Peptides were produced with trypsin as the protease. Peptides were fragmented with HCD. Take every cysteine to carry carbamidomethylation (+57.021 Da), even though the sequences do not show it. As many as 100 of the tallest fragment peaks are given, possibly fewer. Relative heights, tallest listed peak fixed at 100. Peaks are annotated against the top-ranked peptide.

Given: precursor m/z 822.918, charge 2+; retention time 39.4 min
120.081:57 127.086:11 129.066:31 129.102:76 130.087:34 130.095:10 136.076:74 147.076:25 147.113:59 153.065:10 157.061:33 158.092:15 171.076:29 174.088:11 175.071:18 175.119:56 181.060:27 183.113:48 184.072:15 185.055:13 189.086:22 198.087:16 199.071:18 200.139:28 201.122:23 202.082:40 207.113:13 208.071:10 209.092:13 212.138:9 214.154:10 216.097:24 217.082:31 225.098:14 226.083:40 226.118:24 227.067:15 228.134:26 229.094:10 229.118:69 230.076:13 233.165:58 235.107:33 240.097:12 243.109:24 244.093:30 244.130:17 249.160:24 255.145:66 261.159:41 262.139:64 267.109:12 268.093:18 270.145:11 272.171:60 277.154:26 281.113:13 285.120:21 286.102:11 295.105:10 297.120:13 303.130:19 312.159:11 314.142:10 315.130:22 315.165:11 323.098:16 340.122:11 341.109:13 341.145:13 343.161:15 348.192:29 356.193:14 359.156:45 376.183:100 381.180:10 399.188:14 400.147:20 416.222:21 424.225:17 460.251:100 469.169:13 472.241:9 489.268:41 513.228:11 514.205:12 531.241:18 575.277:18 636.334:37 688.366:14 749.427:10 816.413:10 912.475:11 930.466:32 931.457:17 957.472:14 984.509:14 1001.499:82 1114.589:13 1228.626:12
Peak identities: y1 +R = 175.12, y2 +P = 272.17, y4 +ST = 460.25, y5 +D = 575.28, y6 +L = 688.37, y7 +Q = 816.41, y8 +N = 930.47, y9 +A = 1001.50, y10 +I = 1114.59, y11 +N = 1228.63, b2 +LD = 229.12, b5 +TSN = 531.24, b9 = 957.47, y1-NH3 = 158.09, y2-NH3 = 255.15, y3-NH3 = 356.19, b3-H2O = 312.16, b4-H2O = 399.19, b5-H2O = 513.23, a2 = 201.12, internal TSN-H2O = 285.12, internal TSN = 303.13, internal SNI = 315.17
Suggested sequence: LDTSNIANQLDSTPR (90%)
Modified residues: none; Elemental formula: C67H113N21O27; Matched intensity: 27%; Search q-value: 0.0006; Precursor neutral mass: 1643.821 Da; Termini: one end was not made by the enzyme